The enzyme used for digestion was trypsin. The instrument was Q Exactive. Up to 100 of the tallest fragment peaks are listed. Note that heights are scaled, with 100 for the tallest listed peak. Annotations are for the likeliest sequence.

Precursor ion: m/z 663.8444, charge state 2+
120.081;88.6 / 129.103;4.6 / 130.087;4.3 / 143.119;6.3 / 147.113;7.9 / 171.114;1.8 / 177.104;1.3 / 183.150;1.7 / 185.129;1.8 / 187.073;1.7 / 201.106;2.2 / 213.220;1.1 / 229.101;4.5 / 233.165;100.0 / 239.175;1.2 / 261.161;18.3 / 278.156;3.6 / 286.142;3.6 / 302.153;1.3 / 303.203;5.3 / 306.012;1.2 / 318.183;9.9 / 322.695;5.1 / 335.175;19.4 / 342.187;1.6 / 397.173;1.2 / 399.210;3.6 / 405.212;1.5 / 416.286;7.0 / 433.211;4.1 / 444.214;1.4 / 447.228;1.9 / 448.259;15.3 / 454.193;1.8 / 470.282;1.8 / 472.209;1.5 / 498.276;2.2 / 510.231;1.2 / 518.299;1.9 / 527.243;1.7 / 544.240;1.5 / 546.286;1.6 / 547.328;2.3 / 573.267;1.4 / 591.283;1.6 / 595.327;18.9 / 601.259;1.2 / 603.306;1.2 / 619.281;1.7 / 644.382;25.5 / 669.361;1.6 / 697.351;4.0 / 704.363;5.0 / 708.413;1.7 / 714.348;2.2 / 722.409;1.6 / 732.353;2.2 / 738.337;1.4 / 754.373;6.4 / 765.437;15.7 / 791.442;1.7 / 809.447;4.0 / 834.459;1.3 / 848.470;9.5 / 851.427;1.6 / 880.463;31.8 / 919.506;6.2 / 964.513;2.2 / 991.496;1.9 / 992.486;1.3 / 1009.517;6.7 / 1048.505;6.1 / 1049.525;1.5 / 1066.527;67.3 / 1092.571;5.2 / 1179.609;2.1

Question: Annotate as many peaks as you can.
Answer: y1 +K at 147.113; y2 +M at 278.156; y3 +G at 335.175; y4 +I at 448.259; y5 +F at 595.327; y6 +I at 708.413; y7 +G at 765.437; y8 +N[Deamidated] at 880.463; y9 +E at 1009.517; y10 +G at 1066.527; y11 +I at 1179.609; b2 +FI at 261.161; b3 +G at 318.183; b4 +E at 447.228; b6 +N[Deamidated]G at 619.281; b7 +I at 732.353; b10 +FIG at 1049.525; y1-H2O at 129.103; y1-NH3 at 130.087; y9-H2O at 991.496; y9-NH3 at 992.486; y10-H2O at 1048.505; b5-H2O at 544.240; b6-H2O at 601.259; b7-H2O at 714.348; a2 at 233.165; a6 at 591.283; a7 at 704.363; internal-IG-CO at 143.119; internal-IG at 171.114; internal-GE at 187.073; internal-N[Deamidated]GI at 286.142; internal-IGM at 302.153; internal-N[Deamidated]GIF at 433.211; imm F at 120.081

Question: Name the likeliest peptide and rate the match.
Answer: FIGEN[Deamidated]GIFIGMK (confidence 0.99)